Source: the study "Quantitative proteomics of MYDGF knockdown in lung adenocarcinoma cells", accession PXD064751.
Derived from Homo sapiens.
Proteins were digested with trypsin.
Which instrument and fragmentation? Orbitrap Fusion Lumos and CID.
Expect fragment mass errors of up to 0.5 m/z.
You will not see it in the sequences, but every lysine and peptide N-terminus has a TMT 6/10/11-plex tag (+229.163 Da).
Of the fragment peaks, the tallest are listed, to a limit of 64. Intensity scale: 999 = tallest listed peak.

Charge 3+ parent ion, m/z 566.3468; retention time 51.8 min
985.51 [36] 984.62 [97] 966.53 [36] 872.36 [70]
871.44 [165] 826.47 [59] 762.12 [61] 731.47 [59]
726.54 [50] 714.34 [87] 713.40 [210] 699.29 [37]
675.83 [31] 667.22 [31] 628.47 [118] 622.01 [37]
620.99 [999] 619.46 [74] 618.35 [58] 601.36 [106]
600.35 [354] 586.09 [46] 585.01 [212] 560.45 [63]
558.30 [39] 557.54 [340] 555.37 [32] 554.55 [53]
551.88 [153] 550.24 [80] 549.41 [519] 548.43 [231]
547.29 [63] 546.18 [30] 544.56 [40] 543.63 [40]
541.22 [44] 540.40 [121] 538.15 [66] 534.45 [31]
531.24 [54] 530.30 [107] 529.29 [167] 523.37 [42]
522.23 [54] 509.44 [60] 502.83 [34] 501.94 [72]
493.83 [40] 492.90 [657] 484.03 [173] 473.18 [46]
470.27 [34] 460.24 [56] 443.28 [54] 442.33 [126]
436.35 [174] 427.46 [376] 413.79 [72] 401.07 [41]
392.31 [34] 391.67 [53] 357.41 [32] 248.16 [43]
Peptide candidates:
  NEILTAILAS(-h2o)LTAR - 80%
  NEILTAILASLT(-h2o)AR - 5%
The doubt is over which residue is modified.
From protein: Alpha-ketoglutarate-dependent dioxygenase FTO (FTO, Q9C0B1); Location: 432-445; Protein's organism: Homo sapiens
Fragment matches, assuming the first:
mz,ion
460.24,y4
529.29,y5 +S(-h2o)
600.35,y6 +A
713.40,y7 +L
826.47,y8 +I
413.79,y8^2+
473.18,b2 +NE
871.44,b6
436.35,b6^2+
984.62,b7 +I
492.90,b7^2+
549.41,b8^2+ +L
585.01,b9^2+ +A
619.46,b10^2+ +S(-h2o)
442.33,y4-18
966.53,b7-18
484.03,b7-18^2+
540.40,b8-18^2+
601.36,y6 13C
714.34,y7 13C
872.36,b6 13C
985.51,b7 13C